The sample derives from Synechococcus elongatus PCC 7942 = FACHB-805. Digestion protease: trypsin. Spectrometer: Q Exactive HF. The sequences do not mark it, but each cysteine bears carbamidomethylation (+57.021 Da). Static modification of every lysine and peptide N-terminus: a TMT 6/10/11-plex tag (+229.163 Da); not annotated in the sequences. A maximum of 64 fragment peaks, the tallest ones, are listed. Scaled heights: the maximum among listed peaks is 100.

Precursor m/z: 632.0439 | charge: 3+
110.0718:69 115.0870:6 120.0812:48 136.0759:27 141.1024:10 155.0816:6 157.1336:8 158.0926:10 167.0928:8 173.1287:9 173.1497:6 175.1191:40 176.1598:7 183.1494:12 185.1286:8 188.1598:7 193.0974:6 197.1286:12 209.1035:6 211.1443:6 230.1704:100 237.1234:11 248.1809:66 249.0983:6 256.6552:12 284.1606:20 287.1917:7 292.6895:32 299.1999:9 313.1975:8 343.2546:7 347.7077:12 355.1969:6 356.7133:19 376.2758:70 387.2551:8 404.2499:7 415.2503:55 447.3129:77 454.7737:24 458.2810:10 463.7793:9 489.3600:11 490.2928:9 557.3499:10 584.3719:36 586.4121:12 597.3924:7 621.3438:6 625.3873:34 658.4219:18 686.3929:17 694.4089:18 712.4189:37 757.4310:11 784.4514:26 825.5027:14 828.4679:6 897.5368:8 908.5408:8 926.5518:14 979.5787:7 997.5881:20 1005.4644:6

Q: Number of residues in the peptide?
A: A total of 14 residues.

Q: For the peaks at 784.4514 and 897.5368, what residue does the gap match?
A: It works out to 113.0854, which fits leucine or isoleucine (L/I) (residue mass 113.0841).

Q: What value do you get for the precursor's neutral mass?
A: Subtract 1.00728 from the m/z and multiply the result by 3: 1893.110 Da.

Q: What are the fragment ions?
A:
376.28  y1
447.31  y2
584.37  y3
292.69  y3^2+
784.45  y5
897.54  y6
287.19  b1
415.25  b2
625.39  b4
712.42  b5
825.50  b6
926.55  b7
997.59  b8
694.41  b5-H2O
908.54  b7-H2O
979.58  b8-H2O
387.26  a2
597.39  a4
157.13  internal AI-CO
183.15  internal PL-CO
185.13  internal AI
209.10  internal HA
211.14  internal PL
110.07  H immonium
230.17  tag ion

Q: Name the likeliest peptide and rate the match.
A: GQPLSLTAIAEHAK
Conf.: secure

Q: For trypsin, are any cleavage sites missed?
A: Missed sites: 0.

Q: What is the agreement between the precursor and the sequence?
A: The calculated m/z is 632.0436, so the error is +0.5 ppm.